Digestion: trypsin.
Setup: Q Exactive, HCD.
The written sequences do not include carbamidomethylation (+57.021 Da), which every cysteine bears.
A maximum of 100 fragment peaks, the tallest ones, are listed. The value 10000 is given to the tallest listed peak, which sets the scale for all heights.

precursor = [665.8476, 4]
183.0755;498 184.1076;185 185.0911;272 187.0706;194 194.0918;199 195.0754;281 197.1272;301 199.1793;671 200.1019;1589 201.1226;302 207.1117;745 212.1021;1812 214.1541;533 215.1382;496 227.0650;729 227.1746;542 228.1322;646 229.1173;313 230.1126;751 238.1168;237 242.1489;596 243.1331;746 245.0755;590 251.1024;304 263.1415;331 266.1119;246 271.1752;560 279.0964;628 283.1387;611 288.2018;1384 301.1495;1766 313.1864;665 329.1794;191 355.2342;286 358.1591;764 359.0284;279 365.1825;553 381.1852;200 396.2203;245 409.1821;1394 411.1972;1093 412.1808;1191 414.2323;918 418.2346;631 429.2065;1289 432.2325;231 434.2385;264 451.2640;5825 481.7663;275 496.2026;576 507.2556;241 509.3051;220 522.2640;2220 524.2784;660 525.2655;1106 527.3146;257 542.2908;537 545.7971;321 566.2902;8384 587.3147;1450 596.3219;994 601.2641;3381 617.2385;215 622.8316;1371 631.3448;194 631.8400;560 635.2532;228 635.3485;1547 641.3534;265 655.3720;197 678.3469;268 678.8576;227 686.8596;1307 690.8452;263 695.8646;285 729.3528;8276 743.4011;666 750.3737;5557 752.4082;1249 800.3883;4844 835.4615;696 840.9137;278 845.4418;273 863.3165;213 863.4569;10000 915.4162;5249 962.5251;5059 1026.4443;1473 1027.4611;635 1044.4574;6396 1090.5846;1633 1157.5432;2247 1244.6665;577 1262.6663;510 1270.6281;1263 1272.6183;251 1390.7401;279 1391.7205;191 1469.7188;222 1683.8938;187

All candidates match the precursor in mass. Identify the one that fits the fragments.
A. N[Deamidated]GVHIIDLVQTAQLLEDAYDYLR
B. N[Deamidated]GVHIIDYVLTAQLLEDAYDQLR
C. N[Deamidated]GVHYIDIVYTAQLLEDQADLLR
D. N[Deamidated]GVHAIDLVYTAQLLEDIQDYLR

Pick A, N[Deamidated]GVHIIDLVQTAQLLEDAYDYLR.

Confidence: good, 90%
Annotated peaks: DA internal at 187.07; II-CO internal at 199.18; AQ internal at 200.10; ID-CO internal at 201.12; QT-H2O internal at 212.10; QL-CO internal at 214.15; LE-CO internal at 215.14; ED-H2O internal at 227.07; II internal at 227.17; VQ internal at 228.13; ID internal at 229.12; QT internal at 230.11; QL internal at 242.15; LE internal at 243.13; ED internal at 245.08; YD-CO internal at 251.10; y2-NH3 at 271.18; YD internal at 279.10; QTA-H2O internal at 283.14; y2 at 288.20; QTA internal at 301.15; AQL internal at 313.19; VQT internal at 329.18; QLL internal at 355.23; LED internal at 358.16; y5++ at 365.18; a4 at 381.19; b4 at 409.18; TAQL internal at 414.23; QTAQ internal at 429.21; b8++ at 432.23; y3-NH3 at 434.24; y3 at 451.26; b9++ at 481.77; b5 at 522.26; b10++ at 545.80; y4 at 566.29; b11-H2O++ at 587.31; b11++ at 596.32; b12-H2O++ at 622.83; b12++ at 631.84; b6 at 635.35; b13-H2O++ at 686.86; y11-H2O++ at 690.85; b13++ at 695.86; y5 at 729.35; b14-H2O++ at 743.40; b7 at 750.37; b14++ at 752.41; y6 at 800.39; a8 at 835.46; y14-H2O++ at 840.91; b8-H2O at 845.44; b8 at 863.46; y7 at 915.42; b9 at 962.53; y8-H2O at 1026.44; y8 at 1044.46; b10 at 1090.58; y9 at 1157.54; b12 at 1262.67; y10 at 1270.63; y12 at 1469.72